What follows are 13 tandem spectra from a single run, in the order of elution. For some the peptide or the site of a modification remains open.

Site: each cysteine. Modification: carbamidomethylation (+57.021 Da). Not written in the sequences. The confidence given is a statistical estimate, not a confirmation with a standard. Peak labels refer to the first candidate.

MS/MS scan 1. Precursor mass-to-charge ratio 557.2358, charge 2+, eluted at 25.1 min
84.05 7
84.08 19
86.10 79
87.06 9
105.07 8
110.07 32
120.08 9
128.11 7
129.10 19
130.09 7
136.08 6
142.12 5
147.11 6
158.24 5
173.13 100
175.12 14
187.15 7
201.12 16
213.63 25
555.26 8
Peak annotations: none
Peptide: no reliable match

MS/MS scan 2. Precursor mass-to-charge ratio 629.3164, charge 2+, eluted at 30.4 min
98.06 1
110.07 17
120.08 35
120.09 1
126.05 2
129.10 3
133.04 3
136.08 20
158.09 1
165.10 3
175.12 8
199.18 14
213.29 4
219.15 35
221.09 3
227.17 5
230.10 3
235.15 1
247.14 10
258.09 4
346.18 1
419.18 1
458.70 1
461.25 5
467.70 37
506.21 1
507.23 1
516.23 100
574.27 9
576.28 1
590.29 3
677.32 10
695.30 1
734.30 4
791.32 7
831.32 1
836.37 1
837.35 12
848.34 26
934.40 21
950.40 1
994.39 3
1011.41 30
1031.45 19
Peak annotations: none
Peptide: not identified

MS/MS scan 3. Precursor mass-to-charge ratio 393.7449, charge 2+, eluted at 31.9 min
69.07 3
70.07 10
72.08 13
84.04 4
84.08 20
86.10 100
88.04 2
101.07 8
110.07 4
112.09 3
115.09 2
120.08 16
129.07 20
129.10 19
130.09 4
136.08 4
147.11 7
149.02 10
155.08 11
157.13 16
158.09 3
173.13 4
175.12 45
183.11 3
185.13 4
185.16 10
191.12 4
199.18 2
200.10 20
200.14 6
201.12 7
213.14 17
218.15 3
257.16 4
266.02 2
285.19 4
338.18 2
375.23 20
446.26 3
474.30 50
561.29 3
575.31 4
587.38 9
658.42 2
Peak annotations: y1+ +R (175.12); y3+ +SL (375.23); y5+ +VL (587.38); y6+ +A (658.42); b2+ +QA (200.10); y1-NH3+ (158.09); y5-H2O++ (285.19); a1+ (101.07); LS-CO internal (173.13); LS-H2O internal (183.11); LS internal (201.12); immonium V (72.08); immonium Q-NH3 (84.04); immonium L/I (86.10); immonium R-NH3 (112.09)
Peptide: QAVLSLR [45%]; alternatively something unlisted [55%]

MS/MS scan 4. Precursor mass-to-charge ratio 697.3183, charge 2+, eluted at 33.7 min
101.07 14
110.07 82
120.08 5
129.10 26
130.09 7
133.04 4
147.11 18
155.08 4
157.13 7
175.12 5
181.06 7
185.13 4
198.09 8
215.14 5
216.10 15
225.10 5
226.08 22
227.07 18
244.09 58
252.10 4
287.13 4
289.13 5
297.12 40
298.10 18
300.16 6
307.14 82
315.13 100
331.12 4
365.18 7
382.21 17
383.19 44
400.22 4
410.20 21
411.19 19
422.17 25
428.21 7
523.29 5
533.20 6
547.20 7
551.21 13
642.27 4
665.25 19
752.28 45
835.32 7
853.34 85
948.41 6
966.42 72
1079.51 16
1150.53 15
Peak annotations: none
Peptide: no peptide assigned

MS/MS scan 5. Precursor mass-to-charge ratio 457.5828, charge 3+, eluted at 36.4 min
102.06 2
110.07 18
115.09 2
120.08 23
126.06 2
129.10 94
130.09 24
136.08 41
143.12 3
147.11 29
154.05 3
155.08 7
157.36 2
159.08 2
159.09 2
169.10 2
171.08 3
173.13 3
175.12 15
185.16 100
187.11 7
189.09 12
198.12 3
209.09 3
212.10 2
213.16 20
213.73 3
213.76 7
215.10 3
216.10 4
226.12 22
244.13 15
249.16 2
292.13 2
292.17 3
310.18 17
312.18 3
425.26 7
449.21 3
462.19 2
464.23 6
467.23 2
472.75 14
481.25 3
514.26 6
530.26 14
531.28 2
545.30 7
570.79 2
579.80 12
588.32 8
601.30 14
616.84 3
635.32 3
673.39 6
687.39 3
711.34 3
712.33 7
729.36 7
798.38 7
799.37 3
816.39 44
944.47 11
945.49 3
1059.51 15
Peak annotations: none
Peptide: no reliable match

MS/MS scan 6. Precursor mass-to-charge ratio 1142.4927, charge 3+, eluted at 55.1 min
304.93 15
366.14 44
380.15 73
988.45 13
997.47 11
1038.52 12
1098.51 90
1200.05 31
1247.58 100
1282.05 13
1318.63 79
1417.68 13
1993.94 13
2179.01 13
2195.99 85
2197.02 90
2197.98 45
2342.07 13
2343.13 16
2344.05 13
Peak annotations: none
Peptide: unknown

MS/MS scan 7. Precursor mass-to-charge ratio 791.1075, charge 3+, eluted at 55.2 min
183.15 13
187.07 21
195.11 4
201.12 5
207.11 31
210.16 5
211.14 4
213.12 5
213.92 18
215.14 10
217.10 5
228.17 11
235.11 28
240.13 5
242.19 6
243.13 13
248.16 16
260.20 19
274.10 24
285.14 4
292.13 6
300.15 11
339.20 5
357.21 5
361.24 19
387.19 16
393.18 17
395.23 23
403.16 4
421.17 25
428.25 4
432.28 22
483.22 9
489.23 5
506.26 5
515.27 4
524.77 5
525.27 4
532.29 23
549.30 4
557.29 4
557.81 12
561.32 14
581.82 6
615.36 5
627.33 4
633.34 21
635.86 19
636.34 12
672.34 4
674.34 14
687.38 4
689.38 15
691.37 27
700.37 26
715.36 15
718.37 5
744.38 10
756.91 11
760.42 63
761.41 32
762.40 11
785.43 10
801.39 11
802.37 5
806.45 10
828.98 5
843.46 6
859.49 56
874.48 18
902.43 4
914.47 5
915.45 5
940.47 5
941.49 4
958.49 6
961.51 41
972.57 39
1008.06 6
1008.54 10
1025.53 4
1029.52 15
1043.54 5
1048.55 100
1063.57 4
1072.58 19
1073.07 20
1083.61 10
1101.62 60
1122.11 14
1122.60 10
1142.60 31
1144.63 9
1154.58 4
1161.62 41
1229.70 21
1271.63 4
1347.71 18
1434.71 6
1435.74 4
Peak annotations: none
Peptide: unidentified

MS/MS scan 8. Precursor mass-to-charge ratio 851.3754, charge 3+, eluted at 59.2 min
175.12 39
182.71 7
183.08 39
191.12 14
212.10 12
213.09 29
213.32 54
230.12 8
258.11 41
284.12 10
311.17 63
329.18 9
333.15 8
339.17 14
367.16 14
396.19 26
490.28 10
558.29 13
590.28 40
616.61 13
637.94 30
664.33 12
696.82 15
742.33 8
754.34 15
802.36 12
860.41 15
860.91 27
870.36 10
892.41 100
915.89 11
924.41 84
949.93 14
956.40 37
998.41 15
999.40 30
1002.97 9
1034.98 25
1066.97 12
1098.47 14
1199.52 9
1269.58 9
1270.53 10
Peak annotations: none
Peptide: no peptide assigned

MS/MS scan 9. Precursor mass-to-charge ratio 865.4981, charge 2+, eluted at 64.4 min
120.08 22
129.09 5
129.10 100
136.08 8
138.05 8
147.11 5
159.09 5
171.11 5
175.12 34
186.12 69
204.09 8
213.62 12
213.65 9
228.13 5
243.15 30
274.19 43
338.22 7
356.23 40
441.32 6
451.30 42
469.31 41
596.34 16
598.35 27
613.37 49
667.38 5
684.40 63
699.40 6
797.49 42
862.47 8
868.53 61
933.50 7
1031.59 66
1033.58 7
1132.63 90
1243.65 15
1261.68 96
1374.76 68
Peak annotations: y1+ +K (147.11); y8+ (933.50); y11+ +SQI (1261.68); y12+ +L (1374.76); b2+ +KN (243.15); b3+ +L (356.23); b4+ +L (469.31); b6+ +SQ (684.40); b7+ +I (797.49); y1-H2O+ (129.10); b3-H2O+ (338.22); b4-H2O+ (451.30); b6-NH3+ (667.38); a4+ (441.32); NL internal (228.13); immonium F (120.08)
Peptide: KNLLSQIEVGEFPKK [85%]; alternatively something unlisted [15%]
Elemental formula: C79H132N20O23 | Intensity explained: 51% | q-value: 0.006 | Order not fixed by the main ion series: K1-N2, S5-Q6, E8-K14

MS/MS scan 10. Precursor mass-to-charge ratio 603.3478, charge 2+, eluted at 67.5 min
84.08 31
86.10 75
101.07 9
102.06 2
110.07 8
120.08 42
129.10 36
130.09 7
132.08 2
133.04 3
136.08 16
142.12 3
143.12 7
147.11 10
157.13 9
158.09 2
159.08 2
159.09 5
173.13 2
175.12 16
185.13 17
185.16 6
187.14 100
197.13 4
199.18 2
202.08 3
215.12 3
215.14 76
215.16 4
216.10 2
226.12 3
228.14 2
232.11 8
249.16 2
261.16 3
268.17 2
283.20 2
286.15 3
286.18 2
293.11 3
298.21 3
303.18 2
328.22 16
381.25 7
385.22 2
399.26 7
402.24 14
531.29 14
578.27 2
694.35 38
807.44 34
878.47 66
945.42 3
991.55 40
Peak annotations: y1+ +R (175.12); y3+ +LN (402.24); y6+ +ELY (807.44); y7+ +A (878.47); y8+ +I (991.55); b2+ +TI (215.14); b3+ +I (328.22); b4+ +A (399.26); y1-NH3+ (158.09); y3-NH3+ (385.22); b2-H2O+ (197.13); b4-H2O+ (381.25); a2+ (187.14); IA-CO internal (157.13); IA internal (185.13); LN internal (228.14); IIA internal (298.21); immonium L/I (86.10); immonium E (102.06); immonium Y (136.08)
Peptide: TIIAELYLNR [75%]; alternatively TIIALEYLNR [5%]; alternatively something unlisted [20%]

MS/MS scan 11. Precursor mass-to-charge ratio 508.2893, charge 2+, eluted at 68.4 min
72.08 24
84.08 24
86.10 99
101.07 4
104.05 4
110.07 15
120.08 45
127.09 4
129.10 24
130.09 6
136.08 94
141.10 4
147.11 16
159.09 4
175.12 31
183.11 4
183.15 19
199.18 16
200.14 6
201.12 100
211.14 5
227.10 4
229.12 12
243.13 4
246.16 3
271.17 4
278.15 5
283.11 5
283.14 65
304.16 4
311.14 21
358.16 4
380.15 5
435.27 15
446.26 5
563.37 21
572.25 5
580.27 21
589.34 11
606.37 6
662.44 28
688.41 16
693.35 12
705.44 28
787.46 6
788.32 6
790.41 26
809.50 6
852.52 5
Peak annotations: none
Peptide: no reliable match

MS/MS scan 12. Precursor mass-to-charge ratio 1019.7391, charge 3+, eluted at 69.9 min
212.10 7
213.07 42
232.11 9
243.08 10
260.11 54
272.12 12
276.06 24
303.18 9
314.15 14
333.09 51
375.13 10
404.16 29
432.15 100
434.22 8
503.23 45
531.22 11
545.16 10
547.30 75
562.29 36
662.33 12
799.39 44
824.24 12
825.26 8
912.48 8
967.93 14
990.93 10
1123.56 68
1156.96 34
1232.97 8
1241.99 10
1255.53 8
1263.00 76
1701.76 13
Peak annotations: none
Peptide: unidentified

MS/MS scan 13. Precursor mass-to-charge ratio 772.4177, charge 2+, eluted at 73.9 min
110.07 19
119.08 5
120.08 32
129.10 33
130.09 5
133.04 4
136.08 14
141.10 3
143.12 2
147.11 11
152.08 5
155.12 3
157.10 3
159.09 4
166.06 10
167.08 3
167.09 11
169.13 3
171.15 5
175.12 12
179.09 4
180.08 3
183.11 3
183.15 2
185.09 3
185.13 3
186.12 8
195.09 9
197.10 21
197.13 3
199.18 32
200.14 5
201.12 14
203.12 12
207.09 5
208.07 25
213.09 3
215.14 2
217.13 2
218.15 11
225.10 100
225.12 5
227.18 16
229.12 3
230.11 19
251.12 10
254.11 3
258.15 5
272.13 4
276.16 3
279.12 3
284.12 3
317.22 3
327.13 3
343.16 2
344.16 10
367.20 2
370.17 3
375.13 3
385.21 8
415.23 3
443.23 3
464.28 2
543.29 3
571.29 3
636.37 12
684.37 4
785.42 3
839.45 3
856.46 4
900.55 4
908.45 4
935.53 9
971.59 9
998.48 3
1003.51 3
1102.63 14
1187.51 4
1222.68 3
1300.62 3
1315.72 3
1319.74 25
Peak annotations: none
Peptide: not identified
Seems to contain ions of: TQNVMAAATIANIVK/2 at m/z 772.93, with y1+ (147.11); b2+ (230.11); b3+ (344.16); b4+ (443.23); y9+ (900.55); y10+ (971.59); y11+ (1102.63)

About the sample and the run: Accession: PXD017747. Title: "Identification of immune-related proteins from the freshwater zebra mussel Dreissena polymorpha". The sample was obtained from Dreissena polymorpha. Digestion of the proteins employed trypsin. Instrument used: Q Exactive HF.